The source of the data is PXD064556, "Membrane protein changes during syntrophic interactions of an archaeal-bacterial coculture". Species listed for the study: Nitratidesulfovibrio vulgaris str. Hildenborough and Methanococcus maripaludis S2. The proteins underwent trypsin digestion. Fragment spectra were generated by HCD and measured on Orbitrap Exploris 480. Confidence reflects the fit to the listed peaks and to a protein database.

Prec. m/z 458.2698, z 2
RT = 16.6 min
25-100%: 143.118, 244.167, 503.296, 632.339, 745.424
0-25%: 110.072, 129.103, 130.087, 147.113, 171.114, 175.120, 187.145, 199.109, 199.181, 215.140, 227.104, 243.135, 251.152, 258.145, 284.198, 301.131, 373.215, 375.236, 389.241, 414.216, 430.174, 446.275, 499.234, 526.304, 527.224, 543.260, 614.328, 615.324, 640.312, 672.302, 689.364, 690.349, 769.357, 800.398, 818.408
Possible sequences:
- GIIEGATVR	near certain
Elemental formula: C39H70N12O13 | Explained intensity: 65% | Stretches of unproven order: G1-I2, T7-V8
Explained peaks: 632.339 [y6] | 503.296 [y5] | 745.424 [y7] | 143.118 [a2] | 171.114 [b2] | 215.140 [internal IE-CO] | 243.135 [internal IE] | 175.120 [y1] | 614.328 [y6-H2O] | 284.198 [b3] | 446.275 [y4] | 375.236 [y3] | 373.215 [y7^2+]